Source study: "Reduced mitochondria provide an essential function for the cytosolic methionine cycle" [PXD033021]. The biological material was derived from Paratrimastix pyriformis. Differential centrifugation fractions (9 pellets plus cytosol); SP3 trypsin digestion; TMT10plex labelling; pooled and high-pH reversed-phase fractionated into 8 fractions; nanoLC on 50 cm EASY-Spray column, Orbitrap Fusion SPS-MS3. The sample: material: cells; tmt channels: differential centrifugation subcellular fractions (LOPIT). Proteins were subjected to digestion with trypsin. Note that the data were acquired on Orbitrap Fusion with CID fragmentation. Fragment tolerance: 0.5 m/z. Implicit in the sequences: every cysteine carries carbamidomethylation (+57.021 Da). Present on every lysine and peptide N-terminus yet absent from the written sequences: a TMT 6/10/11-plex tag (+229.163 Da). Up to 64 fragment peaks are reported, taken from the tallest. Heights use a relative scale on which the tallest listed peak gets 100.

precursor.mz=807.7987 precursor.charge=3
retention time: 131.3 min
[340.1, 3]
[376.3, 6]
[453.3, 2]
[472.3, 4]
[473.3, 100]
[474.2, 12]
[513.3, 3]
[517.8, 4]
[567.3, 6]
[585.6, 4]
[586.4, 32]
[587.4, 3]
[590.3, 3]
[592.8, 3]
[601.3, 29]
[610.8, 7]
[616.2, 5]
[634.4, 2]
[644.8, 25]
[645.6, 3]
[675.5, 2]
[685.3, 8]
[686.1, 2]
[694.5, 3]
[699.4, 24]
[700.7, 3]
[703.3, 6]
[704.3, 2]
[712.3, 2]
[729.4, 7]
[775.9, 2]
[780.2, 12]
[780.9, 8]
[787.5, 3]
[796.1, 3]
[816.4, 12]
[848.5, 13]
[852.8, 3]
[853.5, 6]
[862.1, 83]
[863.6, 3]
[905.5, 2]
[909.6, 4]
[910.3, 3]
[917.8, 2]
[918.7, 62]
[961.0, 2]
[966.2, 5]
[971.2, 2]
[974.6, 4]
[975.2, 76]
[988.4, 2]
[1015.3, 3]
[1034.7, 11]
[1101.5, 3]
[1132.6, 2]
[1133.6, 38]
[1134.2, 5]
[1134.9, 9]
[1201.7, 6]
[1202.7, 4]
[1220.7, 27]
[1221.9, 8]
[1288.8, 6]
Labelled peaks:
- y1 +K, 376.3
- y2 +P, 473.3
- y3 +I, 586.4
- y4 +I, 699.4
- y8, 1201.7
- y8(2+), 601.3
- y9 +S, 1288.8
- y9(2+), 644.8
- y10(2+) +V, 694.5
- y12(2+) +GE, 787.5
- b3 +GLI, 513.3
- b6 +TAY, 848.5
- b7 +G, 905.5
- b8 +E, 1034.7
- b9 +V, 1133.6
- b9(2+), 567.3
- b10 +S, 1220.7
- b10(2+), 610.8
- b13(2+) +PNQ, 780.2
- b14(2+) +Y, 862.1
- b15(2+) +I, 918.7
- b16(2+) +I, 975.2
- y2+i, 474.2
- y3+i, 587.4
- b10+i, 1221.9
Interpretation: GLITAYGEVSPNQYIIPK (prob. 99%)
Mods: only the fixed ones; Chemical formula: C107[13C]8H183N23[15N]2O31; Mass error: +0.9 ppm; Cleavages seen: 11 of 17; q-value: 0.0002; Protein match: F-actin-capping protein subunit alpha (PAPYR_4139, A0ABQ8UKL0); Location: 67-84; Residues whose order the peaks leave open: G1-I3, T4-Y6, P11-Q13